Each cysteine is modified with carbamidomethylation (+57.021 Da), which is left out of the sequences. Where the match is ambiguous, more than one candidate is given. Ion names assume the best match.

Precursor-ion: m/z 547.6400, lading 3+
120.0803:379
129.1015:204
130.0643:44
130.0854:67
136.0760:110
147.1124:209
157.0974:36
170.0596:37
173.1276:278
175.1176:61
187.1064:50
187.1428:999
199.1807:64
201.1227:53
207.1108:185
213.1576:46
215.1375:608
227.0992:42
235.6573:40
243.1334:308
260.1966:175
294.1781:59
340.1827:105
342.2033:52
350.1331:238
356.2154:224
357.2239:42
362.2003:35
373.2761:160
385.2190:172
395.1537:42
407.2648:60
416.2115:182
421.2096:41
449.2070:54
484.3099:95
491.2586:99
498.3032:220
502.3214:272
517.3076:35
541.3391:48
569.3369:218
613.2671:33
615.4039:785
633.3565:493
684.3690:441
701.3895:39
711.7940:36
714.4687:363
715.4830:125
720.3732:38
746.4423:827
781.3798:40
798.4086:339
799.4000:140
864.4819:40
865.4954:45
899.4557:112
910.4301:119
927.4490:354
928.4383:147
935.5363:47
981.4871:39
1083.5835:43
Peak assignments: 147.1124: y1 +K | 260.1966: y2 +L | 373.2761: y3 +L | 187.1428: y3(2+) | 502.3214: y4 +E | 615.4039: y5 +I | 714.4687: y6 +V | 385.2190: b3 +IRD | 498.3032: b4 +I | 569.3369: b5 +A | 684.3690: b6 +D | 798.4086: b7 +N | 927.4490: b8 +E | 129.1015: y1-18 | 130.0854: y1-17 | 484.3099: y4-18 | 781.3798: b7-17 | 910.4301: b8-17 | 357.2239: a3 | 899.4557: a8 | 213.1576: internal VI | 215.1375: internal IE-28 | 243.1334: internal IE | 342.2033: internal EVI | 356.2154: internal IEL
Peptide: IRDIADNEVIELLK
Reliability: good, 90%
Chemical formula: C72H125N19O24
Calculated mass: 1639.9145 Da
Error: -9.9 ppm
Share of listed intensity explained: 60%
Bonds covered: 11 of 13
Residues the ladder does not order: I1-D3

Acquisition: The biological material was derived from Saccharomyces cerevisiae. Conditions of this sample: strain: S288c (ATCC 204508); material: tryptic digest of whole cells with spiked-in protein digests; spike-in mixture: sample 1. Peptides were produced with trypsin as the protease. Mass spectrometer: Q Exactive. Fragmentation method: HCD.